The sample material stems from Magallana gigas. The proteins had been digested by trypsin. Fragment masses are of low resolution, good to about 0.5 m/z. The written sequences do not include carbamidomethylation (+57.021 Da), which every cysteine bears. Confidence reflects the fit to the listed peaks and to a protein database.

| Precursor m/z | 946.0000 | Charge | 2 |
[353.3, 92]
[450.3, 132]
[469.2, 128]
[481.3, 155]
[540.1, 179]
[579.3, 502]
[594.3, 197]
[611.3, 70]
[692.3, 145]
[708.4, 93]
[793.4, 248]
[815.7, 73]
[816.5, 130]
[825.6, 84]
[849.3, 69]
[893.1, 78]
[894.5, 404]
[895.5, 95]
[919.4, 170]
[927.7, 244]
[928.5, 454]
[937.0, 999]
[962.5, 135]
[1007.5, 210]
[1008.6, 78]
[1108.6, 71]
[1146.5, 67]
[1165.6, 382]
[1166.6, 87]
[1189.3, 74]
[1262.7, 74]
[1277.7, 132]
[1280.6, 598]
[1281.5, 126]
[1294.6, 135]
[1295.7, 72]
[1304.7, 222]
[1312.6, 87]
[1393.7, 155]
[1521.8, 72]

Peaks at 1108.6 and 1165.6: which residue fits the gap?
The separation is 57.0, consistent with glycine (G) at residue mass 57.0.

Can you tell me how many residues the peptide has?
16 amino acid residues.

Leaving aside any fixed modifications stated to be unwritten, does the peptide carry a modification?
No.

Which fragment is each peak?
mz,ion
450.3,y3 +FQR
579.3,y4 +E
692.3,y5 +I
793.4,y6 +T
894.5,y7 +T
1007.5,y8 +L
1108.6,y9 +T
1165.6,y10 +G
1280.6,y11 +D
1393.7,y12 +I
1521.8,y13 +Q
825.6,y14(2+) +Q
611.3,b5
1312.6,b12
1262.7,y11-H2O
816.5,y14-H2O(2+)
481.3,b4-NH3
594.3,b5-NH3
708.4,b6-H2O
1294.6,b12-H2O
937.0,parent-H2O(2+)
895.5,y7 isotope
1008.6,y8 isotope
1166.6,y10 isotope
1281.5,y11 isotope

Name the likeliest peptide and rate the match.
QLQQIDGTLTTIEFQR, 99%

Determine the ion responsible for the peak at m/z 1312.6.
It is b12 at m/z 1312.6: the first 12 residues (QLQQIDGTLTTI), charge 1+.